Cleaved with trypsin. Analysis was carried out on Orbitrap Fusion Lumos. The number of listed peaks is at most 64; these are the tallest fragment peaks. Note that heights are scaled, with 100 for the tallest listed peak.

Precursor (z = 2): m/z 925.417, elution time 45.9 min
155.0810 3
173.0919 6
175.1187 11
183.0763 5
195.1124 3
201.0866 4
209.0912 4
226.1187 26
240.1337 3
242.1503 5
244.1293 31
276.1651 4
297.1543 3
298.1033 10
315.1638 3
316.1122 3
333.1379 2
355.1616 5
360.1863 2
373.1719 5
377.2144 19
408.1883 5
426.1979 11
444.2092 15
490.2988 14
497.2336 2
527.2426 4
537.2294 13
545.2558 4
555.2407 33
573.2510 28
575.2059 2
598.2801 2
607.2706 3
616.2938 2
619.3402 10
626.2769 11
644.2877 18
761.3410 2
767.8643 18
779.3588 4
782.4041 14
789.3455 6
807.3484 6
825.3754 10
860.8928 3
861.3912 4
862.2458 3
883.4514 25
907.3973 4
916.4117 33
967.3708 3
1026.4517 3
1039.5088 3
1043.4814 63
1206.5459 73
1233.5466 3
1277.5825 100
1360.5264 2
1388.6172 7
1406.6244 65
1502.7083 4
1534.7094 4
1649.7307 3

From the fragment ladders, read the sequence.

Precursor neutral mass is 1848.819 Da (m/z 925.417, charge state 2+).

The y-ion series, read from the C-terminus, with a start of 19.018 (water plus a proton):
y1 175.1187: +156.1009 = R
y2 276.1651: +101.0464 = T
y3 377.2144: +101.0493 = T
y4 490.2988: +113.0844 = L/I
y5 619.3402: +129.0414 = E
y6 782.4041: +163.0639 = Y
y7 883.4514: +101.0473 = T
y8 1043.4814: +160.0300 = C(+57.02)
y9 1206.5459: +163.0645 = Y
y10 1277.5825: +71.0366 = A
y11 1406.6244: +129.0419 = E
y12 1534.7094: +128.0850 = K
y13 1649.7307: +115.0213 = D
Gap between the last y ion and the whole peptide (MH+): 200.10 = a gap consistent with A + E

From the N-terminus, the b series, with one proton (1.007) as its origin:
b2 201.0866: +200.0793 = a gap consistent with A + E
b3 316.1122: +115.0256 = D
b4 444.2092: +128.0970 = K
b5 573.2510: +129.0418 = E
b6 644.2877: +71.0367 = A
b7 807.3484: +163.0607 = Y
b 1360.5264: +553.1780 = a gap, left open

These singly charged ions give only part of the sequence: [gap 200.0793]DKEAYC[+57.0215]TYELTTR. Any L could be I.

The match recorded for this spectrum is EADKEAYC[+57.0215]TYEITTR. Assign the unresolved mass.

EA weighs 200.080, for the gap of 200.0793.
Whole peptide: calculated 1848.820 Da, measured 1848.819.

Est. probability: 0.99
Peak assignments:
- a2, 173.0919
- y1, 175.1187
- b2-H2O, 183.0763
- b2, 201.0866
- int(DK), 244.1293
- y2, 276.1651
- b3-H2O, 298.1033
- int(ADK), 315.1638
- b3, 316.1122
- int(DKE-H2O), 355.1616
- y3-NH3, 360.1863
- int(DKE), 373.1719
- y3, 377.2144
- b4-H2O, 426.1979
- b4, 444.2092
- y4, 490.2988
- a5, 545.2558
- b5-H2O, 555.2407
- b5, 573.2510
- a6, 616.2938
- y5, 619.3402
- b6-H2O, 626.2769
- b6, 644.2877
- y12²⁺, 767.8643
- a7, 779.3588
- y6, 782.4041
- b7-H2O, 789.3455
- b7, 807.3484
- y13²⁺, 825.3754
- y14²⁺, 860.8928
- y14²⁺ isotope, 861.3912
- y7, 883.4514
- prec-H2O²⁺, 916.4117
- y8-NH3, 1026.4517
- y8, 1043.4814
- y9, 1206.5459
- y10, 1277.5825
- b11, 1360.5264
- y11-H2O, 1388.6172
- y11, 1406.6244
- y12, 1534.7094
- y13, 1649.7307